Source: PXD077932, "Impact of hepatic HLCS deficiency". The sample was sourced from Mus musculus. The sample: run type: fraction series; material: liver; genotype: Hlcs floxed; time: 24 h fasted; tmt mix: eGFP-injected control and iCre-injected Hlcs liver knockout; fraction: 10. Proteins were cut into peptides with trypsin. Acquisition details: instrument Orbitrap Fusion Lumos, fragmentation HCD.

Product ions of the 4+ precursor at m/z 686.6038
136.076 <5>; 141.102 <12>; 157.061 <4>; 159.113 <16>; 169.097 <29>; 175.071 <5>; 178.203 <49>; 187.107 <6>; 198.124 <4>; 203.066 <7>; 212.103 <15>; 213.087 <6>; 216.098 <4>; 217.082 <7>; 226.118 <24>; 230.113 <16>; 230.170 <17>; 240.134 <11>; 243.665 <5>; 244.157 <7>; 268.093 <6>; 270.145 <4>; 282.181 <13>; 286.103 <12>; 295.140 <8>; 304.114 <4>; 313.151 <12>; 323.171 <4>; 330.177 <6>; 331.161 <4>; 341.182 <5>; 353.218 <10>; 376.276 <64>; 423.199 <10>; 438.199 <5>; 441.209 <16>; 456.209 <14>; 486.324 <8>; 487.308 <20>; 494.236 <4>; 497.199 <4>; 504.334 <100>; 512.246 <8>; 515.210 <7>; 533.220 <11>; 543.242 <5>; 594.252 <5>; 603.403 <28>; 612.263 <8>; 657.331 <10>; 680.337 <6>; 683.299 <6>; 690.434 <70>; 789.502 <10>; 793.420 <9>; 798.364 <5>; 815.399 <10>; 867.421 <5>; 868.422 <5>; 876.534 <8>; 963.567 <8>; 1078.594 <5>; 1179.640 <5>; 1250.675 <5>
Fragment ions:
141.10,internal PA-CO
159.11,internal SV-CO
169.10,internal PA
175.07,a2
187.11,internal SV
198.12,internal PQ-CO
203.07,b2
212.10,internal TQ-H2O
216.10,internal QS
217.08,internal TD
226.12,internal PQ
230.11,internal TQ
230.17,whole tag
240.13,internal PAA
244.16,y2-NH3^2
270.15,internal TPA
282.18,internal PAI
286.10,b3-H2O
295.14,internal PQS-H2O
304.11,b3
313.15,internal PQS
331.16,internal TQT
341.18,internal PAAT
353.22,internal PAIA
376.28,y1
441.21,internal PQSQ
456.21,internal PAATD
486.32,y2-H2O
487.31,y2-NH3
504.33,y2
515.21,b5-H2O
533.22,b5
543.24,internal PAATDS
603.40,y3
612.26,b6-H2O
683.30,b7-H2O
690.43,y4
789.50,y5
867.42,b9-H2O
868.42,b9-H2O iso1
876.53,y6
963.57,y7
1078.59,y8
1179.64,y9
1250.68,y10
Best match: DSTQTPAIAPQSQPAATDSSVSVQK[TMT6plex]
Estimated probability: 0.99
Calculated monoisotopic mass: 2742.3875 Da | Mass error: -0.5 ppm | Intensity explained: 80% | Bond coverage: 13 of 24 | Source protein: Carnitine O-palmitoyltransferase 2, mitochondrial (Cpt2, P52825) | Protein positions: 390-414 | Measured neutral mass: 2742.386 Da | Residues the ladder does not order: D1-S2, Q4-T5, P6-A15